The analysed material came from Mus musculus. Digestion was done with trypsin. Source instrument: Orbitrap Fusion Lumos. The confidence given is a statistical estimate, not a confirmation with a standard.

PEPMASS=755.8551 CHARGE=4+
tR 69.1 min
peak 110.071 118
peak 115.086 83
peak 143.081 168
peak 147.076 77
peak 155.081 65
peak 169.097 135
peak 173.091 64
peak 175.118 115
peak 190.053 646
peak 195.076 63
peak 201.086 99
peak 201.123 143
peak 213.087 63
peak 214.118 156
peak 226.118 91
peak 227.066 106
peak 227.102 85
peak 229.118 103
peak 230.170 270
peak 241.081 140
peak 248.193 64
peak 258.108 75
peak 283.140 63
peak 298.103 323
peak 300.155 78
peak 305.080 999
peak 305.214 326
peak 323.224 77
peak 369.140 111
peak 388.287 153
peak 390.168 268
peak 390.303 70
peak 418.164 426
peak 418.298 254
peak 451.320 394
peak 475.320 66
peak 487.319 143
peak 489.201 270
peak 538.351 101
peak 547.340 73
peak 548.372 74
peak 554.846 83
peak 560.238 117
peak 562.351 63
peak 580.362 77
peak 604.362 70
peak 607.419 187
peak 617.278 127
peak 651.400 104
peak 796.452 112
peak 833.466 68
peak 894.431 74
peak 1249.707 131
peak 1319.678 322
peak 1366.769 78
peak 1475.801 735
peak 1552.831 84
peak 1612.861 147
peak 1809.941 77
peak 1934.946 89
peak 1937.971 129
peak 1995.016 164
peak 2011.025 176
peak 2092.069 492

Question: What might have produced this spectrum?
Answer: [Acetyl]-M[Oxidation]DLAAAAEPGAGS[Phospho]QHPEVRDEVAEK[TMTpro]
Confidence in the match: 99%

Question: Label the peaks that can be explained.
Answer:
451.32: y1
580.36: y2
651.40: y3
1249.71: y8
1475.80: y10
1612.86: y11
190.05: b1
305.08: b2
418.16: b3
489.20: b4
560.24: b5
562.35: y2-H2O
1809.94: y13-H3PO4
1995.02: y16-H3PO4
2092.07: y17-H3PO4
241.08: b2-CH4SO
390.17: a3
115.09: internal AA-CO
143.08: internal AA
155.08: internal PG
173.09: internal AE-CO
201.09: internal AE
201.12: internal DL-CO
214.12: internal AAA
226.12: internal PGA
227.10: internal EP
229.12: internal DL
283.14: internal PGAG
300.16: internal DLA
110.07: H immonium
305.21: cleaved tag